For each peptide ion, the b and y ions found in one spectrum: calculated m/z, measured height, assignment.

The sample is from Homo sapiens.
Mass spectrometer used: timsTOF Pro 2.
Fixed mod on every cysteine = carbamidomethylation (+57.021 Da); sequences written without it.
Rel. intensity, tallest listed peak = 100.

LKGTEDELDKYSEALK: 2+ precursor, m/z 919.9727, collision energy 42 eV
1. 331.23:100 [y3]
2. 547.31:70 [y5]
3. 644.33:67 [b6]
4. 773.37:90 [b7]
5. 838.47:74 [y7]
6. 953.49:81 [y8]
7. 1129.57:69 [b10]

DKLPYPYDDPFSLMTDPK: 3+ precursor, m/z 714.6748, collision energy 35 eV
1. 227.64:49 [b4^2+]
2. 244.17:58 [y2]
3. 357.21:62 [b3]
4. 357.69:48 [b6^2+]
5. 359.19:46 [y3]
6. 454.27:56 [b4]
7. 460.24:49 [y4]
8. 518.26:100 [y9^2+]
9. 554.25:61 [b9^2+]
10. 591.28:64 [y5]
11. 602.78:65 [b10^2+]
12. 617.33:36 [b5]
13. 704.36:74 [y6]
14. 714.38:33 [b6]
15. 719.83:38 [b12^2+]
16. 763.35:42 [y13^2+]
17. 791.40:84 [y7]
18. 877.45:62 [b7]
19. 893.41:35 [y15^2+]
20. 938.47:36 [y8]
21. 949.93:51 [b16^2+]
22. 949.95:32 [y16^2+]
23. 992.47:20 [b8]
24. 1035.52:84 [y9]
25. 1107.50:77 [b9]
26. 1150.54:41 [y10]
27. 1204.55:36 [b10]
28. 1265.57:34 [y11]
29. 1351.62:32 [b11]
30. 1428.64:47 [y12]
31. 1682.78:20 [b14]

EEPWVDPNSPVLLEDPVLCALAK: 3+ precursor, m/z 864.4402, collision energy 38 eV
1. 402.27:53 [y4]
2. 436.26:61 [y8^2+]
3. 562.30:44 [y5]
4. 641.29:100 [b5]
5. 675.39:50 [y6]
6. 756.32:55 [b6]
7. 774.45:54 [y7]
8. 871.51:46 [y8]
9. 918.50:52 [y17^2+]
10. 967.42:38 [b8]
11. 986.53:62 [y9]
12. 1025.55:6 [y19^2+]
13. 1054.45:43 [b9]
14. 1115.58:81 [y10]
15. 1228.66:56 [y11]
16. 1363.65:47 [b12]

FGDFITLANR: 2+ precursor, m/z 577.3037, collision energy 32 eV
1. 320.12:62 [b3]
2. 360.20:31 [y3]
3. 467.19:25 [b4]
4. 473.28:36 [y4]
5. 574.33:42 [y5]
6. 580.28:53 [b5]
7. 681.32:29 [b6]
8. 687.41:100 [y6]
9. 834.48:26 [y7]
10. 949.51:19 [y8]
11. 1006.53:22 [y9]

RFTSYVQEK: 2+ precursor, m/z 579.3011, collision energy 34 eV
1. 276.16:36 [y2]
2. 492.26:99 [b4]
3. 655.32:96 [b5]
4. 754.39:62 [b6]
5. 854.43:51 [y7]
6. 882.45:100 [b7]
7. 1011.49:53 [b8]

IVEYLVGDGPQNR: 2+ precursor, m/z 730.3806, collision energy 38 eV
1. 289.16:20 [y2]
2. 342.20:97 [b3]
3. 505.27:47 [b4]
4. 514.27:41 [y4]
5. 571.29:49 [y5]
6. 618.35:24 [b5]
7. 686.32:35 [y6]
8. 717.42:48 [b6]
9. 743.34:51 [y7]
10. 842.41:100 [y8]
11. 946.49:32 [b9]
12. 955.50:36 [y9]
13. 1118.56:30 [y10]
14. 1247.60:42 [y11]
15. 1346.67:27 [y12]